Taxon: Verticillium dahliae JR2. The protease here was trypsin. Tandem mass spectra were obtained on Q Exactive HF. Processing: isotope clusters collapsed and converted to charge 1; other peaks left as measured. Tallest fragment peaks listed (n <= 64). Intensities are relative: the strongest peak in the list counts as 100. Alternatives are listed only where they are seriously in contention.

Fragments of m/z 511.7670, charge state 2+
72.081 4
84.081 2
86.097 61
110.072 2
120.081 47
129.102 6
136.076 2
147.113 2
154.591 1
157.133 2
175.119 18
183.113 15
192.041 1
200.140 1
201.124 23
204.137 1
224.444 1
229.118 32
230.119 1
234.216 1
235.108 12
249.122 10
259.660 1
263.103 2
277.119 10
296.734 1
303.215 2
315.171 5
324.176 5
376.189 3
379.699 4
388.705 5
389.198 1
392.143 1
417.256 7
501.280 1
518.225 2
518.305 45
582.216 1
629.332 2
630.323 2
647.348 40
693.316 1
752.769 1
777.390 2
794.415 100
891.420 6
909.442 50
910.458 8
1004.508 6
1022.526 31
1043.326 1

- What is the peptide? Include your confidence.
  LDFETNKR
Match confidence: 0.99
Other candidates: none

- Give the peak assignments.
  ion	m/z
y6	794.415
imm(L/I)	86.097
y7	909.442
imm(F)	120.081
y4	518.305
y5	647.348
b2	229.118
prec	1022.526
a2	201.124
y1	175.119
internal DF-CO	235.108
internal FE	277.119
internal FE-CO	249.122
y3	417.256
y5²⁺	324.176
y5-H2O²⁺	315.171
y6-H2O²⁺	388.705
b3	376.189
internal DF	263.103
y6-NH3	777.390
y2	303.215
imm(K-NH3)	84.081
y5-H2O	629.332
y5-NH3	630.323
internal DFE	392.143
y4-NH3	501.280
y6-NH3²⁺	389.198

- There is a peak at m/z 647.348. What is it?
  m/z 647.348 represents y5, namely the last 5 residues (ETNKR), charge 1+.